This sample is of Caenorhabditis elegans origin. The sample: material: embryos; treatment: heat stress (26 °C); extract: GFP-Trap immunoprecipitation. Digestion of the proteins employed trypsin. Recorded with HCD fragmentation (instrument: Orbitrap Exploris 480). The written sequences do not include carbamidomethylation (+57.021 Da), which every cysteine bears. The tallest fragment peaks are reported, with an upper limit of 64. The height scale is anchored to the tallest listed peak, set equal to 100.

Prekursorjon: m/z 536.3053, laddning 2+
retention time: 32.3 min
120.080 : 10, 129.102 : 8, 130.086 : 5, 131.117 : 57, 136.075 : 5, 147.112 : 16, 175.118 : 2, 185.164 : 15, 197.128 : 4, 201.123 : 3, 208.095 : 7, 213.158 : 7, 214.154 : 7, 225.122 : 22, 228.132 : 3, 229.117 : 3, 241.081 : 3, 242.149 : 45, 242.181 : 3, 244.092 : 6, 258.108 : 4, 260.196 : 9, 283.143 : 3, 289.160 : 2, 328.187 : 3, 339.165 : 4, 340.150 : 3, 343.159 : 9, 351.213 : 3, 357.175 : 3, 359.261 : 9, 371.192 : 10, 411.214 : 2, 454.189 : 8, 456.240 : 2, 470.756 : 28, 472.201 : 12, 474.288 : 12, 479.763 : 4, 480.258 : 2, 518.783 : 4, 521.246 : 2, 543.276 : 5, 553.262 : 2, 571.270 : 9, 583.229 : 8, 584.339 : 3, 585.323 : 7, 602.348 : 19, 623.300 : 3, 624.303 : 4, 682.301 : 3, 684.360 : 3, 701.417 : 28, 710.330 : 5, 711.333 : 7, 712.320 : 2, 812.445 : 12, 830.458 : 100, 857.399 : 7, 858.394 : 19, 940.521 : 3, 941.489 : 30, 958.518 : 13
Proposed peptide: LQEVQDVLK
Chance of being right: 0.99
Molecular formula: C47H82N12O16 | Calculated monoisotopic mass: 1070.5972 Da | Intensity explained: 70% | Backbone bonds with an ion: 8 of 8 | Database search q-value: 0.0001 | Source protein: Eukaryotic translation initiation factor 3 subunit L (eif-3.L, Q95QW0) | Order taken from the database: none
What each peak is: 147.112 is y1; 260.196 is y2; 359.261 is y3; 474.288 is y4; 602.348 is y5; 701.417 is y6; 351.213 is y6^2+; 830.458 is y7; 958.518 is y8; 479.763 is y8^2+; 242.149 is b2; 371.192 is b3; 129.102 is y1-18; 130.086 is y1-17; 584.339 is y5-18; 585.323 is y5-17; 812.445 is y7-18; 941.489 is y8-17; 470.756 is y8-18^2+; 225.122 is b2-17; 214.154 is a2; 185.164 is VL-28 internal; 201.123 is EV-28 internal; 213.158 is VL internal; 228.132 is VQ internal; 229.117 is EV internal; 244.092 is QD internal; 258.108 is QE internal; 328.187 is DVL internal; 339.165 is QEV-18 internal; 343.159 is VQD internal; 357.175 is QEV internal; 456.240 is QDVL internal; 472.201 is EVQD internal